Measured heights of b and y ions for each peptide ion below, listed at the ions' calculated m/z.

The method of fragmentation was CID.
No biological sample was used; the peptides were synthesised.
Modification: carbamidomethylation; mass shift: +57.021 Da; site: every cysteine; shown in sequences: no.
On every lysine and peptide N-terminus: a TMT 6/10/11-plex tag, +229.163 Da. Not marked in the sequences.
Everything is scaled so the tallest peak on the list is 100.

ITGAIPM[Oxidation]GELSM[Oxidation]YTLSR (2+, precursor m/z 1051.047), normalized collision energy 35
343.2543 | 11 [b(1)]
444.3019 | 6 [b(2)]
501.3234 | 17 [b(3)]
572.3605 | 61 [b(4)]
685.4446 | 100 [b(5)]
782.4974 | 17 [b(6)]
1115.5402 | 6 [y(9)]
1319.5970 | 22 [y(11)]
1416.6498 | 56 [y(12)]
1529.7339 | 6 [y(13)]
1758.8401 | 6 [y(16)]

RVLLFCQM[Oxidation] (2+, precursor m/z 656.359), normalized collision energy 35
509.8071 | 17 [b(6)^2+]
573.8364 | 100 [b(7)^2+]
598.4238 | 17 [b(3)]
711.5079 | 33 [b(4)]
858.5763 | 33 [b(5)]

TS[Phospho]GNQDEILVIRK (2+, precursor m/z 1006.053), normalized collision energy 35
331.2179 | 4 [b(1)]
376.2757 | 26 [y(1)]
485.8524 | 1 [y(6)^2+]
498.2162 | 6 [b(2)]
532.3768 | 13 [y(2)]
550.3737 | 3 [y(7)^2+]
607.8871 | 1 [y(8)^2+]
645.4609 | 20 [y(3)]
669.2806 | 7 [b(4)]
671.9164 | 2 [y(9)^2+]
728.9379 | 4 [y(10)^2+]
744.5293 | 15 [y(4)]
757.4486 | 21 [y(11)^2+]
797.3392 | 12 [b(5)]
818.4189 | 59 [b(12)^2+]
840.9478 | 4 [y(12)^2+]
857.6134 | 21 [y(5)]
912.3661 | 100 [b(6)]
970.6974 | 26 [y(6)]
1041.4087 | 9 [b(7)]
1099.7400 | 86 [y(7)]
1154.4928 | 12 [b(8)]
1214.7670 | 9 [y(8)]
1267.5769 | 7 [b(9)]
1342.8256 | 4 [y(9)]
1366.6453 | 9 [b(10)]
1456.8685 | 1 [y(10)]
1479.7294 | 7 [b(11)]
1513.8900 | 45 [y(11)]
1635.8304 | 10 [b(12)]
1680.8883 | 3 [y(12)]

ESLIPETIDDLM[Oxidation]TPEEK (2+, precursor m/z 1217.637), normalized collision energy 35
359.2128 | 4 [b(1)]
376.2757 | 4 [y(1)]
446.2448 | 18 [b(2)]
505.3183 | 7 [y(2)]
559.3289 | 49 [b(3)]
672.4130 | 100 [b(4)]
731.4137 | 38 [y(4)]
832.4614 | 13 [y(5)]
833.4081 | 4 [y(12)^2+]
881.9346 | 2 [y(13)^2+]
898.5083 | 9 [b(6)]
979.4968 | 7 [y(6)]
999.5560 | 4 [b(7)]
1092.5808 | 24 [y(7)]
1112.6400 | 7 [b(8)]
1207.6078 | 2 [y(8)]
1227.6670 | 11 [b(9)]
1322.6348 | 9 [y(9)]
1342.6940 | 29 [b(10)]
1435.7188 | 4 [y(10)]
1455.7780 | 7 [b(11)]
1536.7665 | 7 [y(11)]
1602.8134 | 4 [b(12)]
1703.8611 | 4 [b(13)]
1762.8618 | 62 [y(13)]
1875.9459 | 2 [y(14)]